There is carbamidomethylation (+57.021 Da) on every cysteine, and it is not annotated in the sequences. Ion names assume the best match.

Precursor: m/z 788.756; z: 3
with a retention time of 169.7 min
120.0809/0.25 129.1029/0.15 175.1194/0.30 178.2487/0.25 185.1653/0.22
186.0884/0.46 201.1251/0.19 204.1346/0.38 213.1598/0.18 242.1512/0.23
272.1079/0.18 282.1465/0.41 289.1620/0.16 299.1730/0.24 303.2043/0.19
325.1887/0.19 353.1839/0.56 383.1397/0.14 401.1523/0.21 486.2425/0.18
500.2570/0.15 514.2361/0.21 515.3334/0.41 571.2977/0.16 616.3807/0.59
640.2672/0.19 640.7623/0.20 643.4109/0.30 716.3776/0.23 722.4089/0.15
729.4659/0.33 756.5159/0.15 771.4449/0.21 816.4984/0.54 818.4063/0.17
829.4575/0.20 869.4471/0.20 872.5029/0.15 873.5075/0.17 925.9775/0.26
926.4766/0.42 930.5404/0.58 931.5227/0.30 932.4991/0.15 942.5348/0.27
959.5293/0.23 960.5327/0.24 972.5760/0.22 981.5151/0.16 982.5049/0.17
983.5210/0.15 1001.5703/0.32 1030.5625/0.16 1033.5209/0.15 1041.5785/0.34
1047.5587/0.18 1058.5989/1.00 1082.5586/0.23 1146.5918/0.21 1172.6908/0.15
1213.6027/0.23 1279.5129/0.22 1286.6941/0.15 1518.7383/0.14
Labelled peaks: 175.1194 is y1 +R; 515.3334 is y4 +NIL; 616.3807 is y5 +T; 729.4659 is y6 +I; 816.4984 is y7 +S; 930.5404 is y8 +N; 1001.5703 is y9 +A; 1058.5989 is y10 +G; 186.0884 is b2 +GQ; 299.1730 is b3 +L; 818.4063 is b7; 1041.5785 is y10-NH3; 829.4575 is y15-H2O++; 282.1465 is b3-NH3; 242.1512 is internal-IGA; 120.0809 is immonium F
Top hit: GQLQYVEIFDIGANSITNILR
Estimated confidence: 99%
Mods: none | Calculated mass: 2363.2485 Da | Bonds covered: 11 of 20 | Protein match: Protein irg-7 (irg-7, A0A131MBU3) | Location: 1888-1908

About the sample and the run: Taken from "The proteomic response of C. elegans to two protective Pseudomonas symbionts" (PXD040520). Sample origin: Caenorhabditis elegans. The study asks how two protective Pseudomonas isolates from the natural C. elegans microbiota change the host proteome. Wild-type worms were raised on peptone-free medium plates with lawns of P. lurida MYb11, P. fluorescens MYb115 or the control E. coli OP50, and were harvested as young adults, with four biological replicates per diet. Experimental condition: material: whole body; genotype: wild type; treatment: Pseudomonas lurida MYb11; time: 12 h post L4 (young adult); medium: peptone-free medium plates. Digested with trypsin. Precursors were fragmented using HCD; instrument: Orbitrap Fusion Lumos.